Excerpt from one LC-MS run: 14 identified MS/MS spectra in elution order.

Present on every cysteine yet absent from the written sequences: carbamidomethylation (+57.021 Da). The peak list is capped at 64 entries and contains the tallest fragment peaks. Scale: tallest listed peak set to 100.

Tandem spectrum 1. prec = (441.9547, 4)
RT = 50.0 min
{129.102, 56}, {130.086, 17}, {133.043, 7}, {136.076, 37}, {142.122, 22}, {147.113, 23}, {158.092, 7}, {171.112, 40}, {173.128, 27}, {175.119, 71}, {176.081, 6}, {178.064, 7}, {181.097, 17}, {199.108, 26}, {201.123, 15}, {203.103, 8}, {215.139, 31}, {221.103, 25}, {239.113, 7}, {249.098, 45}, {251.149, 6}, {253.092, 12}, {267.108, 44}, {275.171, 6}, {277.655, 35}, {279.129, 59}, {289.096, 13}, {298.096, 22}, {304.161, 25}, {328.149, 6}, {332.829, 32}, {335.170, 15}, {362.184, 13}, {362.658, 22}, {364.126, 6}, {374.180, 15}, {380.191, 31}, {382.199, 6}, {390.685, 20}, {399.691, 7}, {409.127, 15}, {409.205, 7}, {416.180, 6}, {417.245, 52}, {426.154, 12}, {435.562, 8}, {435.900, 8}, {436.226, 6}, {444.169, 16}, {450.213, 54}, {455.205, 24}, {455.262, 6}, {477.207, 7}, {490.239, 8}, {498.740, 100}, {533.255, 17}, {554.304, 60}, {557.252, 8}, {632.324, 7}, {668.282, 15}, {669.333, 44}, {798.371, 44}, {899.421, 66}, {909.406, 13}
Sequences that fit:
#1 LEHCQTPTEDHLER	99%
Formula: C72H113N23O27S
What each peak is: 133.043 is imm. C(cam), 158.092 is y1-NH3, 171.112 is int TP-CO, 175.119 is y1, 181.097 is int TP-H2O, 199.108 is int TP, 215.139 is a2, 239.113 is int EH-CO, 249.098 is int EH-H2O, 251.149 is int HL, 253.092 is int DH, 267.108 is int EH, 277.655 is y4++, 289.096 is int CQ, 298.096 is int HC, 304.161 is y2, 328.149 is int PTE, 332.829 is y8+++, 335.170 is y5++, 362.184 is b3-H2O, 380.191 is b3, 390.685 is y6-H2O++, 399.691 is y6++, 417.245 is y3, 426.154 is int HCQ, 450.213 is y7++, 498.740 is y8++, 554.304 is y4, 668.282 is b5, 669.333 is y5, 798.371 is y6, 899.421 is y7

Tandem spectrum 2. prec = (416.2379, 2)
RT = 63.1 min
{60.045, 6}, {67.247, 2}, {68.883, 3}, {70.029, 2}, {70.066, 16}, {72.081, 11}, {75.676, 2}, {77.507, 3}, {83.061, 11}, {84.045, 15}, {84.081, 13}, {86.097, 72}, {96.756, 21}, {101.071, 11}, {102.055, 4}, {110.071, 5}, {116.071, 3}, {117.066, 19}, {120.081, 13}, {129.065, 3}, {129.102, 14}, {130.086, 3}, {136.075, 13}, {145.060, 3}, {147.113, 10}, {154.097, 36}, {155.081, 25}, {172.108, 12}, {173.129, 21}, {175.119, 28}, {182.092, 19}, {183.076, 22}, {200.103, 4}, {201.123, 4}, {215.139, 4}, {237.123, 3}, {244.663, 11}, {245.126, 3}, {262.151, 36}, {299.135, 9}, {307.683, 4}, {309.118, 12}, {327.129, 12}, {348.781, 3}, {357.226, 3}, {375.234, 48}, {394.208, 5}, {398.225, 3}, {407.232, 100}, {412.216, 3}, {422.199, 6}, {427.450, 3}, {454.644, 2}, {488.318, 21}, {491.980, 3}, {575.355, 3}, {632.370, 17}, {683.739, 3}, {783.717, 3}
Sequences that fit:
#1 QAGSLLSR	99%
Formula: C34H62N12O12
Source protein: V-type proton ATPase subunit C (TRIADDRAFT_19844, B3RKI5)
What each peak is: 60.045 is imm. S, 84.045 is imm. Q-NH3, 86.097 is imm. L/I, 101.071 is a1, 117.066 is int GS-CO, 129.065 is int AG, 145.060 is int GS, 172.108 is a2, 173.129 is int SL-CO, 175.119 is y1, 182.092 is b2-H2O, 183.076 is b2-NH3, 200.103 is b2, 201.123 is int SL, 244.663 is y4++, 245.126 is y2-NH3, 262.151 is y2, 307.683 is y6-H2O++, 327.129 is b4-NH3, 357.226 is y3-H2O, 375.234 is y3, 407.232 is precursor-H2O++, 488.318 is y4, 575.355 is y5, 632.370 is y6

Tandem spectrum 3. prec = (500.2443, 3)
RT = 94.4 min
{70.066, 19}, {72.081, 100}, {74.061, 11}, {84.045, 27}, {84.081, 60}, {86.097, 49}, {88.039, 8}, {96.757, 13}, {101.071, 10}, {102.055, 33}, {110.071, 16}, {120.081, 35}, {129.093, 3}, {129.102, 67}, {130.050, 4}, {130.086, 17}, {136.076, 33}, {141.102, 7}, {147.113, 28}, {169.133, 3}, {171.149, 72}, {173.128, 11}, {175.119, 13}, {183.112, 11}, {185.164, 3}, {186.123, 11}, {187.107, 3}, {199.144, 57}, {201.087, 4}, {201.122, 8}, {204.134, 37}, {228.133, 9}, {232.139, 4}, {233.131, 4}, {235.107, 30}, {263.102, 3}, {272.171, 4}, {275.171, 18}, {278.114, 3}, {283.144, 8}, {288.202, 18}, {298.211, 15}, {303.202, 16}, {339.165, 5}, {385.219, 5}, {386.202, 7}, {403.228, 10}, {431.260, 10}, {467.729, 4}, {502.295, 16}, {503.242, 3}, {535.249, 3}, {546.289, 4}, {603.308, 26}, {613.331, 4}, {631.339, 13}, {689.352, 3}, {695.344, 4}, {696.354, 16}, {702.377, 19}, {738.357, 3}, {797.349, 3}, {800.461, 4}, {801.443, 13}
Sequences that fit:
#1 DFKYNEAEVQAGK	99%
Formula: C66H99N17O23
Source protein: V-type proton ATPase subunit C (TRIADDRAFT_19844, B3RKI5)
What each peak is: 72.081 is imm. V, 74.061 is y1++, 84.045 is imm. E-H2O, 84.081 is imm. K-NH3, 88.039 is a1, 101.071 is imm. Q, 102.055 is imm. E, 120.081 is imm. F, 129.102 is y1-H2O, 130.086 is y1-NH3, 136.076 is imm. Y, 147.113 is y1, 186.123 is y2-H2O, 187.107 is y2-NH3, 204.134 is y2, 235.107 is a2, 263.102 is b2, 275.171 is y3, 385.219 is y4-H2O, 386.202 is y4-NH3, 403.228 is y4, 502.295 is y5, 535.249 is int KYNE, 613.331 is y6-H2O, 631.339 is y6, 702.377 is y7, 797.349 is b6

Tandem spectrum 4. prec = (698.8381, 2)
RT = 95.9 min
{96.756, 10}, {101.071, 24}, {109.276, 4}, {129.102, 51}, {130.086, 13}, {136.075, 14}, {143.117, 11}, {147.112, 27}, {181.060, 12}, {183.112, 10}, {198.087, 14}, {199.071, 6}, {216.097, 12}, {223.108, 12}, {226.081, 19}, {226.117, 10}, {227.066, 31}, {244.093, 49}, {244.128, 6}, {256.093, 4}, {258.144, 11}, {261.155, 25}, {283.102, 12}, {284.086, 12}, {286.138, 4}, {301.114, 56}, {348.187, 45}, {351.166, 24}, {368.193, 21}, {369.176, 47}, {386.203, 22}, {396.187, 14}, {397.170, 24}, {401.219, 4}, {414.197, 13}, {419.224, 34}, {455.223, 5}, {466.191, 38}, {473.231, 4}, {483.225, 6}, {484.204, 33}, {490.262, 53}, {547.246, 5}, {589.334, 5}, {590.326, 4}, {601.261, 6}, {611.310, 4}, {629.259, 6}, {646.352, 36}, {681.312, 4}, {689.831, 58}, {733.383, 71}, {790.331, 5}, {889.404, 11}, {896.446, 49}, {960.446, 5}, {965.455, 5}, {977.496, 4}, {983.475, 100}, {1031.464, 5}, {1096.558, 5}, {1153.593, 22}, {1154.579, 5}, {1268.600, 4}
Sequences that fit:
#1 QDGLSYSGVAASNK	99%
Formula: C58H93N17O23
Source protein: Lysozyme g (TRIADDRAFT_63166, B3RIZ1)
What each peak is: 101.071 is a1, 129.102 is y1-H2O, 130.086 is y1-NH3, 136.075 is imm. Y, 147.112 is y1, 216.097 is a2, 226.081 is b2-H2O, 227.066 is b2-NH3, 244.093 is b2, 244.128 is y2-NH3, 258.144 is int GLS, 261.155 is y2, 283.102 is b3-H2O, 284.086 is b3-NH3, 286.138 is int DGL, 301.114 is b3, 348.187 is y3, 386.203 is a4, 396.187 is b4-H2O, 397.170 is b4-NH3, 414.197 is b4, 419.224 is y4, 473.231 is y5-NH3, 484.204 is b5-NH3, 490.262 is y5, 589.334 is y6, 646.352 is y7, 689.831 is precursor-H2O++, 733.383 is y8, 790.331 is b8-H2O, 889.404 is b9-H2O, 896.446 is y9, 960.446 is b10-H2O, 983.475 is y10, 1096.558 is y11, 1153.593 is y12, 1268.600 is y13

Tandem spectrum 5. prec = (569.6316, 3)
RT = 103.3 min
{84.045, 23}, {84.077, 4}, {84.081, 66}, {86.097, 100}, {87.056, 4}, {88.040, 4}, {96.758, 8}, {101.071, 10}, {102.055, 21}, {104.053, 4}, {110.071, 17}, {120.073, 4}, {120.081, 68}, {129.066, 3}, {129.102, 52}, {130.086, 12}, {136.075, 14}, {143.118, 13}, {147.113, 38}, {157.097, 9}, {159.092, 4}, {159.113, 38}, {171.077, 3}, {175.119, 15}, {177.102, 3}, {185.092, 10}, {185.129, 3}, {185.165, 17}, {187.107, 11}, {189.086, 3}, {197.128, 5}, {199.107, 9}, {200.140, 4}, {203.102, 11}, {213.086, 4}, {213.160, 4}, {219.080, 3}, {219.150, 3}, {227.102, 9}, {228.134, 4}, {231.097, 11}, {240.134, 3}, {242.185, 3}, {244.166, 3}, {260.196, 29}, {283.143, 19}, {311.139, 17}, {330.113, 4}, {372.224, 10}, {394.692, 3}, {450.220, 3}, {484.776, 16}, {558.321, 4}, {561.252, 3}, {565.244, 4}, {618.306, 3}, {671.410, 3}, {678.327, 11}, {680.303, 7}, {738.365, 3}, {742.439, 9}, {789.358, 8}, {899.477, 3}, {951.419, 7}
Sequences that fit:
#1 KQLSTLTEQLDSSEK	90%
Formula: C71H123N19O29
Source protein: Uncharacterized protein (TRIADDRAFT_60038, B3S747)
What each peak is: 84.045 is imm. E-H2O, 84.081 is imm. K-NH3, 86.097 is imm. L/I, 88.040 is imm. D, 101.071 is imm. Q, 102.055 is imm. E, 120.081 is b2-H2O++, 129.102 is y1-H2O, 130.086 is y1-NH3, 147.113 is y1, 240.134 is b2-NH3, 394.692 is y7-H2O++, 450.220 is y4, 558.321 is b5, 565.244 is y5, 671.410 is b6, 678.327 is y6, 789.358 is y7-NH3

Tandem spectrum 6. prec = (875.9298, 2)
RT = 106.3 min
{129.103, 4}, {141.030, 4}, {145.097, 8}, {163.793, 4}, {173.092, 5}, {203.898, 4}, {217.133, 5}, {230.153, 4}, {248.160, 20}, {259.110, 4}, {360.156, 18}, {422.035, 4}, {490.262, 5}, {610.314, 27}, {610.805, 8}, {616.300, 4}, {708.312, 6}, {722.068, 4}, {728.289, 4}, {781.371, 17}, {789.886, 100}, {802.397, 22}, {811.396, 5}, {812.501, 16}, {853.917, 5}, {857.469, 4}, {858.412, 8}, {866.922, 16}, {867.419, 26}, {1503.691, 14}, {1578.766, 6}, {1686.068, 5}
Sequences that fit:
#1 TAPFDNRFPNTNQTK	90%
Formula: C76H115N23O25
Source protein: Cytochrome c oxidase subunit (TRIADDRAFT_21297, B3RMH5)
What each peak is: 129.103 is y1-H2O, 145.097 is a2, 173.092 is b2, 230.153 is y2-H2O, 248.160 is y2, 360.156 is int PFD, 490.262 is y4, 610.314 is y10++, 781.371 is y13-NH3++, 789.886 is y13++, 866.922 is precursor-H2O++, 867.419 is precursor-NH3++, 1503.691 is b13, 1578.766 is y13

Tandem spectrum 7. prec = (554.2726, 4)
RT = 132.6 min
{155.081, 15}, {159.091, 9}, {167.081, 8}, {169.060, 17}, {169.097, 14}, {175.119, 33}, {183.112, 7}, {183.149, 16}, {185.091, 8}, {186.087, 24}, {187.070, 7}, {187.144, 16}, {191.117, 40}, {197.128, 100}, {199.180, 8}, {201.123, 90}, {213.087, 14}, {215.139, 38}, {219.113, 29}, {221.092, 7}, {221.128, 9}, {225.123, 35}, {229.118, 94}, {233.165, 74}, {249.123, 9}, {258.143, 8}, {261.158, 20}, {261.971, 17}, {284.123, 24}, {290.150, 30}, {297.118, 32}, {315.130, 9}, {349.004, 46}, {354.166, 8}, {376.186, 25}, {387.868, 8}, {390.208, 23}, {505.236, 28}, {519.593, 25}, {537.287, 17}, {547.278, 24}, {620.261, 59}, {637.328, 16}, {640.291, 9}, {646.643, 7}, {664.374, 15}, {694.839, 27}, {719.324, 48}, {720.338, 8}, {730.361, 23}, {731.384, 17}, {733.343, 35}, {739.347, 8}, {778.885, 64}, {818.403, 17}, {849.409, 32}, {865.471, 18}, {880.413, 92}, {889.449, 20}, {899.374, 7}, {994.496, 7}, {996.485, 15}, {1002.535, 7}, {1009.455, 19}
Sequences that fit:
#1 EIEGQTPADAEAHFLENSKK	90%
Formula: C95H148N26O35
Source protein: FERM domain-containing protein (TRIADDRAFT_64069, B3S275)
What each peak is: 215.139 is a2, 225.123 is b2-H2O, 354.166 is b3-H2O, 519.593 is y14+++, 537.287 is y9++, 637.328 is y11++, 640.291 is b6-H2O, 694.839 is y12++, 730.361 is y13++, 778.885 is y14++, 865.471 is y7, 1002.535 is y8

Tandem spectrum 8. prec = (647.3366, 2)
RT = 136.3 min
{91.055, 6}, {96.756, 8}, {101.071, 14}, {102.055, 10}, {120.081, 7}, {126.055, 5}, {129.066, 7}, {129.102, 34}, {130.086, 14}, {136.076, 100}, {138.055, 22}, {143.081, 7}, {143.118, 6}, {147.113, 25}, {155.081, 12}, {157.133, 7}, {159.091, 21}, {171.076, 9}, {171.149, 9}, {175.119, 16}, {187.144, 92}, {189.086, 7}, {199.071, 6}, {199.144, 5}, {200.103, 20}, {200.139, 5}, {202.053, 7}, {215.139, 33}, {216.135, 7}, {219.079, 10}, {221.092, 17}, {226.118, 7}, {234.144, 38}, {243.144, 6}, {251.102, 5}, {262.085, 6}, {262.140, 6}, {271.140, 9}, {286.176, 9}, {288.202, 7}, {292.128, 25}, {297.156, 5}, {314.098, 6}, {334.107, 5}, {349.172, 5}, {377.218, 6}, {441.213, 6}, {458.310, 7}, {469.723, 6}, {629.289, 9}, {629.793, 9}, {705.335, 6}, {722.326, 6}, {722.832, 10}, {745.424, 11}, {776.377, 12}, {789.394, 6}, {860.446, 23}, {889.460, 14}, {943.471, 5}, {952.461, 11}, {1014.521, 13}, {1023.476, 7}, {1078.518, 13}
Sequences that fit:
#1 YGAIIASENIDK	99%
Formula: C57H92N14O20
Source protein: Elongation factor Ts, mitochondrial (TRIADDRAFT_23029, B3RRU7)
What each peak is: 102.055 is imm. E, 129.102 is y1-H2O, 130.086 is y1-NH3, 136.076 is imm. Y, 147.113 is y1, 221.092 is b2, 262.140 is y2, 292.128 is b3, 705.335 is y6, 776.377 is y7, 889.460 is y8, 1014.521 is b10-H2O

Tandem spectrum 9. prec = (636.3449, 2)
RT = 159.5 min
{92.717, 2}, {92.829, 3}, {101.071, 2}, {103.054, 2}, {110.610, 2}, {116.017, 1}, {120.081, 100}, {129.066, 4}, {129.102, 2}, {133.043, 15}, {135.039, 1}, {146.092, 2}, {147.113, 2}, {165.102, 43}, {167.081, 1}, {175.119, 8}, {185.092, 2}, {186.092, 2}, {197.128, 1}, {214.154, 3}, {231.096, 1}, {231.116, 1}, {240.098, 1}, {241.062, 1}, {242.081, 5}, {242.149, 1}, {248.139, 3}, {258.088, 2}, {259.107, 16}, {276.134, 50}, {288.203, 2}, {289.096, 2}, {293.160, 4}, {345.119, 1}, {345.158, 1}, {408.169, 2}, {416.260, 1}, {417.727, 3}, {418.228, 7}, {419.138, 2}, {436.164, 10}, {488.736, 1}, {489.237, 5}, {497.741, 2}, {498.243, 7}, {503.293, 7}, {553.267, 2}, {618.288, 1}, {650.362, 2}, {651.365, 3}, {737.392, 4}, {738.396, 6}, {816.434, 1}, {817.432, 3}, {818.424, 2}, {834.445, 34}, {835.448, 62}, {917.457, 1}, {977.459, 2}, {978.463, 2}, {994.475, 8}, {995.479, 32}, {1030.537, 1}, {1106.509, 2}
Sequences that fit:
#1 QIIADEVENIK	90%
Formula: C55H94N14O20
Source protein: Uncharacterized protein (TRIADDRAFT_37778, B3RX31)
What each peak is: 101.071 is a1, 129.102 is y1-H2O, 147.113 is y1, 214.154 is a2, 242.149 is b2, 293.160 is y5-NH3++, 917.457 is y8, 994.475 is b9-H2O, 995.479 is b9-NH3, 1030.537 is y9
Probably mixed in: FQCPSFSQIR [z=2] - 175.119 is y1, 276.134 is b2, 288.203 is y2, 416.260 is y3, 436.164 is b3, 503.293 is y4, 650.362 is y5, 737.392 is y6, 834.445 is y7

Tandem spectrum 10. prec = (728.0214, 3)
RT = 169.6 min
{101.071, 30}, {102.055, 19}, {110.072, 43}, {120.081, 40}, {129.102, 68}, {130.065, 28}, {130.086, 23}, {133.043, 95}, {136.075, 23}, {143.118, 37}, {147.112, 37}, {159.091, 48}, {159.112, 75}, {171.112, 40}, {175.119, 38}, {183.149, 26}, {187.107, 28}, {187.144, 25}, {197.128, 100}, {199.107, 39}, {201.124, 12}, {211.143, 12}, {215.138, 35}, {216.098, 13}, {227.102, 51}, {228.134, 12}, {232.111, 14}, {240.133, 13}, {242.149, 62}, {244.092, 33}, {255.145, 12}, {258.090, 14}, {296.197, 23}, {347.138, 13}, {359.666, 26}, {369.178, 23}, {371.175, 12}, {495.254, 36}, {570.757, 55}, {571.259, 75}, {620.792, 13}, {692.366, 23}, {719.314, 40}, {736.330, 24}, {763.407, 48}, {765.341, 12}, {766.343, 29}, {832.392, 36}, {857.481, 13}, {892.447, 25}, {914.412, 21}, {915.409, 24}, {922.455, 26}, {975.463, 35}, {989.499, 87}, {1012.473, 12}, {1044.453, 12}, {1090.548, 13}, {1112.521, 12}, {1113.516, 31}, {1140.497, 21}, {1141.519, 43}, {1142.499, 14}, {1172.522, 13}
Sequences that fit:
#1 QLDHQNIQDTPEAQEIFR	90%
Formula: C93H144N28O33
Source protein: AAA+ ATPase domain-containing protein (TRIADDRAFT_20411, B3RPT9)
What each peak is: 101.071 is a1, 102.055 is imm. E, 110.072 is imm. H, 120.081 is imm. F, 175.119 is y1, 242.149 is b2, 359.666 is b6-H2O++, 495.254 is y8++, 692.366 is y5, 719.314 is b6-NH3, 736.330 is b6, 763.407 is y6, 832.392 is b7-NH3, 892.447 is y7, 989.499 is y8, 1090.548 is y9

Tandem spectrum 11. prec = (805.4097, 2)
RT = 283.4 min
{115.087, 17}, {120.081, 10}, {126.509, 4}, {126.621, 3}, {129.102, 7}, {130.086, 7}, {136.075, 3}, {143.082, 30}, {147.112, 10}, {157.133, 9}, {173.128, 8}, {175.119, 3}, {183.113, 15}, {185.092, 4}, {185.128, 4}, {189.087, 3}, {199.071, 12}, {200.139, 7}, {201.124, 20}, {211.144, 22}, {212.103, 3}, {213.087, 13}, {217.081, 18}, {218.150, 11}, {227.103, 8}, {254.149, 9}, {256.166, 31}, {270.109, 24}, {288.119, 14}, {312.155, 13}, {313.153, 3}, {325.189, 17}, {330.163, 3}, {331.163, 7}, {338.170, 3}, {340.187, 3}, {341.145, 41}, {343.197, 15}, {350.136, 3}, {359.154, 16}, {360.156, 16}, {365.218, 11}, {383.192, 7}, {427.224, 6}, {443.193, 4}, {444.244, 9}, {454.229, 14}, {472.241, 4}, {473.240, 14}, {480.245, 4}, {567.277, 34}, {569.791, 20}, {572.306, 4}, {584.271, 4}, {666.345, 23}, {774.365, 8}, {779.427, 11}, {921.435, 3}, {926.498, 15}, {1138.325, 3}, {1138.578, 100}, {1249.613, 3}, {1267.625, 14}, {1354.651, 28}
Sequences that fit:
#1 AALSEPDFLVSDFAK	99%
Formula: C74H112N16O24
Source protein: E1 ubiquitin-activating enzyme (TRIADDRAFT_25768, B3RWM5)
What each peak is: 115.087 is a2, 120.081 is imm. F, 129.102 is y1-H2O, 130.086 is y1-NH3, 143.082 is b2, 147.112 is y1, 157.133 is int AL-CO, 185.092 is int PD-CO, 185.128 is int AL, 189.087 is int SE-CO, 199.071 is int SE-H2O, 200.139 is y2-H2O, 201.124 is y2-NH3, 213.087 is int PD, 217.081 is int SE, 218.150 is y2, 227.103 is int EP, 256.166 is b3, 312.155 is int LSE-H2O, 325.189 is b4-H2O, 330.163 is int LSE, 343.197 is b4, 350.136 is int SDF, 360.156 is int PDF, 365.218 is y3, 444.244 is a5, 454.229 is b5-H2O, 472.241 is b5, 473.240 is int PDFL, 480.245 is y4, 567.277 is y5, 569.791 is y10++, 572.306 is int PDFLV, 666.345 is y6, 779.427 is y7, 926.498 is y8, 1138.578 is y10, 1249.613 is y11-H2O, 1267.625 is y11, 1354.651 is y12

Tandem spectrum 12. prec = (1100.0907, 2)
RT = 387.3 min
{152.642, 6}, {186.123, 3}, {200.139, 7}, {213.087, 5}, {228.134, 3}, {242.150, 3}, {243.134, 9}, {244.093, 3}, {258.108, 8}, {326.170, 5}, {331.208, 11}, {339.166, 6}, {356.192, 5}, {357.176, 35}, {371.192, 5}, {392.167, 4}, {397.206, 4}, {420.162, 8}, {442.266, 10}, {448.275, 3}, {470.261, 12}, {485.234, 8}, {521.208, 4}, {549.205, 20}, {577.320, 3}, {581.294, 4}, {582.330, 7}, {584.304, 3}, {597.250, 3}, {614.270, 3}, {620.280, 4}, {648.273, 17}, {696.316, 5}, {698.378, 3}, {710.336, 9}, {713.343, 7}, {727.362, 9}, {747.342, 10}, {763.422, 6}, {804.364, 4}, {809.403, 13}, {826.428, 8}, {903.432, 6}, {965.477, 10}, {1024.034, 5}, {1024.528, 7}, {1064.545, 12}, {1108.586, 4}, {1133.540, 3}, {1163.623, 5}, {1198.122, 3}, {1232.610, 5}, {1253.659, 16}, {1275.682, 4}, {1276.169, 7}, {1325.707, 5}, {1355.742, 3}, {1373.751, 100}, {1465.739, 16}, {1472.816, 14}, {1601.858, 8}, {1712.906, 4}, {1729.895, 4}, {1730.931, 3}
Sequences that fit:
#1 IENIQEVPLVVSDSVESITK	99%
Formula: C96H163N23O35
Source protein: Large ribosomal subunit protein uL4 C-terminal domain-containing protein (TRIADDRAFT_63312, B3RZ62)
What each peak is: 200.139 is int NI-CO, 228.134 is int NI, 242.150 is int IQ, 243.134 is b2, 244.093 is int EN, 258.108 is int QE, 326.170 is int EVP, 339.166 is b3-H2O, 356.192 is int NIQ, 357.176 is b3, 371.192 is int IQE, 442.266 is a4, 448.275 is y4, 470.261 is b4, 485.234 is int ENIQ, 577.320 is y5, 581.294 is b5-NH3, 710.336 is b6-NH3, 727.362 is b6, 763.422 is y7, 809.403 is b7-NH3, 826.428 is b7, 965.477 is y9, 1064.545 is y10, 1163.623 is y11, 1355.742 is y13-H2O, 1373.751 is y13, 1472.816 is y14, 1601.858 is y15, 1712.906 is y16-NH3

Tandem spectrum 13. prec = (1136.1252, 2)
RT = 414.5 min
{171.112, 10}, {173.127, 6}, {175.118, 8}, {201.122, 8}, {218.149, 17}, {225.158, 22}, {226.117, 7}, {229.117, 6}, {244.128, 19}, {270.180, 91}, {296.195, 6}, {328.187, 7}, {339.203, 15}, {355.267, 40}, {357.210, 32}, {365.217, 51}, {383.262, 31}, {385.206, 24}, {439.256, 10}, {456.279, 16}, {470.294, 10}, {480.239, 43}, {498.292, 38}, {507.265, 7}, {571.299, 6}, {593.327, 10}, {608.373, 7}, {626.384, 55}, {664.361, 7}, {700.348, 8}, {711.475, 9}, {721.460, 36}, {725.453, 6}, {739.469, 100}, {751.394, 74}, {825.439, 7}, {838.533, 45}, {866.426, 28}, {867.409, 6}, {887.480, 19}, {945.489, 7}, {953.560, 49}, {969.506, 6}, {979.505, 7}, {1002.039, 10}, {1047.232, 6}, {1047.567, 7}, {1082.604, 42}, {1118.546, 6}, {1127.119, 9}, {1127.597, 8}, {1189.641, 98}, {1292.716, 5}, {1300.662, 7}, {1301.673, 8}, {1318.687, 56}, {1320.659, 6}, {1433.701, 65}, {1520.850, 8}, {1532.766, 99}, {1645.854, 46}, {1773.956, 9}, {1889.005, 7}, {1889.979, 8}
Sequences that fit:
#1 IGVIDKIVDEPLLDSAIDFAK	99%
Formula: C104H171N23O33
Source protein: Peroxisomal bifunctional enzyme (TRIADDRAFT_63801, B3RQJ3)
What each peak is: 171.112 is b2, 201.122 is y2-NH3, 218.149 is y2, 229.117 is int ID, 244.128 is int DK, 270.180 is b3, 328.187 is int VID, 355.267 is a4, 357.210 is int IDK, 365.217 is y3, 383.262 is b4, 385.206 is int GVID, 439.256 is int PLLD, 456.279 is int VIDK, 470.294 is a5, 480.239 is y4, 498.292 is b5, 593.327 is y5, 608.373 is b6-H2O, 626.384 is b6, 664.361 is y6, 711.475 is a7, 721.460 is b7-H2O, 739.469 is b7, 751.394 is y7, 838.533 is b8, 866.426 is y8, 887.480 is y16++, 953.560 is b9, 979.505 is y9, 1082.604 is b10, 1127.119 is precursor-H2O++, 1127.597 is precursor-NH3++, 1189.641 is y11, 1300.662 is y12-H2O, 1301.673 is y12-H2O isotope, 1318.687 is y12, 1433.701 is y13, 1520.850 is b14, 1532.766 is y14, 1645.854 is y15, 1773.956 is y16

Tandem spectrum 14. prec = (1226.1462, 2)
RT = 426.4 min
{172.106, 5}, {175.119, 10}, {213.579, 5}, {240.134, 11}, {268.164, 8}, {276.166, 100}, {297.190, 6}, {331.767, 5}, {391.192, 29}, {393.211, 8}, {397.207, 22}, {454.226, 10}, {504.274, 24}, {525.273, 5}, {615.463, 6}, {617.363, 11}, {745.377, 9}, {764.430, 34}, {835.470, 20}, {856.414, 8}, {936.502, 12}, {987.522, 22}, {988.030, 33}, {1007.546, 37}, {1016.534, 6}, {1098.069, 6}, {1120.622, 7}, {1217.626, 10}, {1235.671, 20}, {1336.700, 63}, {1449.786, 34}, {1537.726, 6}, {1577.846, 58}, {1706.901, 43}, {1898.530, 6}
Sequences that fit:
#1 VSAYGPGLEGAITDIATAFIIDTR	99%
Formula: C110H175N27O36
Source protein: Calponin-homology (CH) domain-containing protein (TRIADDRAFT_62084, B3SCS9)
What each peak is: 175.119 is y1, 240.134 is b3-H2O, 268.164 is int PGL, 276.166 is y2, 391.192 is y3, 397.207 is int PGLE, 454.226 is int PGLEG, 504.274 is y4, 617.363 is y5, 745.377 is b8, 764.430 is y6, 835.470 is y7, 856.414 is b9-H2O, 936.502 is y8, 987.522 is y19++, 988.030 is y19++ isotope, 1007.546 is y9, 1120.622 is y10, 1217.626 is precursor-NH3++, 1235.671 is y11, 1336.700 is y12, 1449.786 is y13, 1577.846 is y15, 1706.901 is y16

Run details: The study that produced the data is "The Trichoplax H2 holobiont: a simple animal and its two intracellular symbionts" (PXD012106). The sample under study is from Trichoplax sp. H2. Sample details: material: whole animals. The sample was digested using trypsin. Spectra from Q Exactive, fragmentation method HCD.